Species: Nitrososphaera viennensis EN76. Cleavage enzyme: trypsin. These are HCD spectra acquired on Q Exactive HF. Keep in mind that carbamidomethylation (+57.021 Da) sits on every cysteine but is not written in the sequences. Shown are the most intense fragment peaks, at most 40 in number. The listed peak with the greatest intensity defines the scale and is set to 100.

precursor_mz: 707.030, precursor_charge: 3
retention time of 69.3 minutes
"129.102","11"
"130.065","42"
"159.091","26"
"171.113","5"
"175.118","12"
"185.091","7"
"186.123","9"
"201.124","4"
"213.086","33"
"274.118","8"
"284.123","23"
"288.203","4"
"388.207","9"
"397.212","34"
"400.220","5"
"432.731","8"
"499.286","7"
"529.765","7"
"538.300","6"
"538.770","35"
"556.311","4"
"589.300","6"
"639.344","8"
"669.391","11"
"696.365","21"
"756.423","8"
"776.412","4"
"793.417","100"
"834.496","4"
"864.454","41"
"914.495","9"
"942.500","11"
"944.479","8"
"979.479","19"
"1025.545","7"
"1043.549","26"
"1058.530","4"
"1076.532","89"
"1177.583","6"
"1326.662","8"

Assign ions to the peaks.
| m/z | ion |
|---|---|
| 175.12 | y_1 +R |
| 538.30 | y_4 +YTV |
| 639.34 | y_5 +T |
| 696.37 | y_6 +G |
| 793.42 | y_7 +P |
| 397.21 | y_7^2 |
| 864.45 | y_8 +A |
| 432.73 | y_8^2 |
| 979.48 | y_9 +D |
| 1076.53 | y_10 +P |
| 538.77 | y_10^2 |
| 1177.58 | y_11 +T |
| 589.30 | y_11^2 |
| 186.12 | b_2 +GK |
| 400.22 | b_4 +VD |
| 499.29 | b_5 +V |
| 556.31 | b_6 +G |
| 669.39 | b_7 +L |
| 756.42 | b_8 +S |
| 942.50 | b_9 +W |
| 1043.55 | b_10 +T |
| 1326.66 | b_13 +PDA |
| 388.21 | y_7-H2O^2 |
| 1058.53 | y_10-H2O |
| 529.77 | y_10-H2O^2 |
| 1025.55 | b_10-H2O |
| 171.11 | GL internal |
| 185.09 | PD-CO internal |
| 201.12 | LS internal |
| 213.09 | PD internal |
| 274.12 | SW internal |
| 284.12 | PDA internal |
| 159.09 | imm. W |

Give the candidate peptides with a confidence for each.
GKVDVGLSWTPDAPGTYTVR
ID confidence: near certain, 99%
Other candidates: none

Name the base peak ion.
The peak at m/z 793.417 comes from y_7, that is, the last 7 residues (PGTYTVR), charge 1+.

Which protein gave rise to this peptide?
Uncharacterized protein (NVIE_016740, A0A060HS03), residues 1159 to 1178.

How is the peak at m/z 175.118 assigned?
m/z 175.118 is identified as y_1, representing the last residue (R), charge 1+.

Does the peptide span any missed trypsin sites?
1, C-terminal to K2.